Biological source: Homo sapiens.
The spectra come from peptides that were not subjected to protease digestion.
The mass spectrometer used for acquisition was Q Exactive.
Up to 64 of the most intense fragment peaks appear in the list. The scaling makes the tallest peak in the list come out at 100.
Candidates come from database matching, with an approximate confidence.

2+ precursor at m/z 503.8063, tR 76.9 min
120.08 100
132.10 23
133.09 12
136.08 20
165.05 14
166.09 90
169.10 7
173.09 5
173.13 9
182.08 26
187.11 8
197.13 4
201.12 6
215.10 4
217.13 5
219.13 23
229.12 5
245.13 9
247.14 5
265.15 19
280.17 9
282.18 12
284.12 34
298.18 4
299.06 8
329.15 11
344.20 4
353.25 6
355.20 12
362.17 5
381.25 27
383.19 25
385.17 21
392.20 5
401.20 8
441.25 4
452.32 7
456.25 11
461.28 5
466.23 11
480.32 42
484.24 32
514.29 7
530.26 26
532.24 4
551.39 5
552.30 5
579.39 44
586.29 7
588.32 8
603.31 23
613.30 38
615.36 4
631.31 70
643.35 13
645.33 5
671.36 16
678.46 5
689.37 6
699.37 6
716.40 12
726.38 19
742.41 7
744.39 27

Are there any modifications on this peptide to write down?
No, none.

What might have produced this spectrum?
VPALVVVFY
Assignment confidence: 99%

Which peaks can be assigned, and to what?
{"y1": 182.08, "y2": 329.15, "b2": 197.13, "b4": 381.25, "b5": 480.32, "b6": 579.39, "b7": 678.46, "a4": 353.25, "a5": 452.32, "a6": 551.39, "immonium Y": 136.08}

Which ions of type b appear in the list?
b2, b4, b5, b6 and b7.